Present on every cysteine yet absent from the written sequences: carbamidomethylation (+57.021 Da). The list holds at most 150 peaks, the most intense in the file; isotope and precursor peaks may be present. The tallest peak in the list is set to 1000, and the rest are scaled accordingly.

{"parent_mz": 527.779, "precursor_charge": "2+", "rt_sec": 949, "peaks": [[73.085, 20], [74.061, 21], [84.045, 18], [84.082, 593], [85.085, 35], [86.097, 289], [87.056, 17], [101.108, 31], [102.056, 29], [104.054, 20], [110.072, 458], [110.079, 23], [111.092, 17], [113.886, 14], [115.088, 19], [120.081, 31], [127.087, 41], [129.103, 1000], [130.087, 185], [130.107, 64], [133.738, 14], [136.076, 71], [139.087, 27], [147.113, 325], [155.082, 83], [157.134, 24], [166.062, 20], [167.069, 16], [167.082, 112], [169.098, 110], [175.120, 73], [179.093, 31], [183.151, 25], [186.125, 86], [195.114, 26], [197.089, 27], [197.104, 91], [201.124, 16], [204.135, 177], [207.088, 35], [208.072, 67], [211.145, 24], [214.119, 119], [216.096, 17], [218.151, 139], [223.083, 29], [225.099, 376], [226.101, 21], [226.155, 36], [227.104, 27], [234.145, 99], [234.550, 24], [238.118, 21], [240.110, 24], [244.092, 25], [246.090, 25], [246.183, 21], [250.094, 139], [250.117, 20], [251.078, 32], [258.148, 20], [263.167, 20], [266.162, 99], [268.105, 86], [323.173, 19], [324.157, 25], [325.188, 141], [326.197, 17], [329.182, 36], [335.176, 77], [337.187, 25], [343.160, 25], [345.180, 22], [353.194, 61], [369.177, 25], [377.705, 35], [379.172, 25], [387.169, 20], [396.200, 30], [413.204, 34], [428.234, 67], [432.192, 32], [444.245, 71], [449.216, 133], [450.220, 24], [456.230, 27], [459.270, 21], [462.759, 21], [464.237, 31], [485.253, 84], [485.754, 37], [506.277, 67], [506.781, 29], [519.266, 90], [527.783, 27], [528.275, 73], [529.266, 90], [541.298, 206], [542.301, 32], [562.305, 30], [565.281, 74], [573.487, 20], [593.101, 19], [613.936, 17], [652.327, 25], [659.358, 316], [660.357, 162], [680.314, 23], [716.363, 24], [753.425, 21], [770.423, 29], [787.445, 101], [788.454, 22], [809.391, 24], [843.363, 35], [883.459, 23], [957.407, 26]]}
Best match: [+43.0058]-SHKPLNMGK
ID confidence: 99%
PTMs: carbamylation on the N-terminus
Elemental formula: C44H75N15O13S
Intensity explained: 56%
Backbone bonds with an ion: 8 of 8
Observed mass: 1053.543 Da
Fragment assignments: 84.082 [imm. K-17], 85.085 [imm. K-17 13C], 86.097 [imm. L/I], 87.056 [imm. N], 101.108 [imm. K], 104.054 [imm. M], 110.072 [imm. H], 129.103 [y1-18], 130.087 [y1-17], 130.107 [y1-18 13C], 147.113 [y1], 186.125 [y2-18], 204.135 [y2], 240.110 [a2], 250.094 [b2-18], 268.105 [b2], 325.188 [int. PLN], 335.176 [y3], 379.172 [b3-17], 396.200 [b3], 432.192 [y4-17], 449.216 [y4], 450.220 [y4 13C], 456.230 [int. PLNM], 462.759 [y8(2+)], 519.266 [precursor-17(2+)], 562.305 [y5], 659.358 [y6], 660.357 [y6 13C], 770.423 [y7-17], 787.445 [y7], 788.454 [y7 13C]

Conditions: The sample was obtained from Homo sapiens. Experimental condition: material: lung tissue; clinical group: adjacent non-tumor lung; method: label-free LC-MS/MS, Q Exactive, basic reversed-phase fractionation; fraction: bRPLC fraction 08. Protease: trypsin. The technique used to fragment the peptides was HCD.